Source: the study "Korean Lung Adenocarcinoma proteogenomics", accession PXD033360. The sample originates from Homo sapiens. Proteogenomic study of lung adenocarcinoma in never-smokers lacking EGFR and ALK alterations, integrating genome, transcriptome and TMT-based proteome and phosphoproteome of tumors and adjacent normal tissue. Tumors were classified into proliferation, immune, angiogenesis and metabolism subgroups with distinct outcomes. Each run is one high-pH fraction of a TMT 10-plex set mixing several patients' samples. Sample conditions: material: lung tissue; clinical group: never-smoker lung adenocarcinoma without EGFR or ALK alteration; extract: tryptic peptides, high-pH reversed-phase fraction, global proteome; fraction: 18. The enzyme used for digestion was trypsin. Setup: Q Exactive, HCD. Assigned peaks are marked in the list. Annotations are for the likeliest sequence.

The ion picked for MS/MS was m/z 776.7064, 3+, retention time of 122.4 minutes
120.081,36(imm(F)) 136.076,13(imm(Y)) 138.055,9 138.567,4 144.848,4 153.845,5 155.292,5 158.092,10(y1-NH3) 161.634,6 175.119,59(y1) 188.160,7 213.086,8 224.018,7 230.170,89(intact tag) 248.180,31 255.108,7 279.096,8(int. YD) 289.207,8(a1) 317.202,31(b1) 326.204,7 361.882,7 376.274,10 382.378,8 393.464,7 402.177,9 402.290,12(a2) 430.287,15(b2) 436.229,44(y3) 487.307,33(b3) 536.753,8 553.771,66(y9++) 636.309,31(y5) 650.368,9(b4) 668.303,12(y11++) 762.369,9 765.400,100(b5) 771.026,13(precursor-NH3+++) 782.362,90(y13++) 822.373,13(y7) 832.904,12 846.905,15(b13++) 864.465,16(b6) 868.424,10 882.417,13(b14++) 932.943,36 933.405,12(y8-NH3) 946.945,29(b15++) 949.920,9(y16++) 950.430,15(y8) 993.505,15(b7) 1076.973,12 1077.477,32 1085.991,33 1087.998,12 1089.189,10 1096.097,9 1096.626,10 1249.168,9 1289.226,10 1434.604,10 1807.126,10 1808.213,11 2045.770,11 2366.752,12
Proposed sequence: (tmt)-SLGYDVENDRQGEAEFNR
Probability: 99%
Mods: a TMT 6/10/11-plex tag on the N-terminus
Error: -0.3 ppm
Matched intensity: 67%
Backbone bonds with an ion: 14 of 17
Species: Homo sapiens
Observed mass: 2327.097 Da